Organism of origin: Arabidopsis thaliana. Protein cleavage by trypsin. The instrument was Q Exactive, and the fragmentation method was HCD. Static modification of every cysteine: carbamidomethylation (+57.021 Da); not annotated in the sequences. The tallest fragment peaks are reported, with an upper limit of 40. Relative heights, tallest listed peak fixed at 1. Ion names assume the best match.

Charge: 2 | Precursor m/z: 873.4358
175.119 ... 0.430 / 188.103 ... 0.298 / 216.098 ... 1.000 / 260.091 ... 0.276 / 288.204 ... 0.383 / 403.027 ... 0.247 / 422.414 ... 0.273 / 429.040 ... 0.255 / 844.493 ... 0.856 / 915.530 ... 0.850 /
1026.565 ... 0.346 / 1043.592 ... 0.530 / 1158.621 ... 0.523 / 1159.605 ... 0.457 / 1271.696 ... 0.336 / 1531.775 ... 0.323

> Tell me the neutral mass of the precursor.
1744.857 Da, which is the difference m/z − 1.00728 multiplied by 2.

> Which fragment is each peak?
175.119 → y1
188.103 → a2
216.098 → b2
260.091 → GSD internal
288.204 → y2
844.493 → y7
915.530 → y8
1026.565 → y9-NH3
1043.592 → y9
1158.621 → y10
1271.696 → y11

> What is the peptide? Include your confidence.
{"NTGSDLDQATNELVIR": "99%"}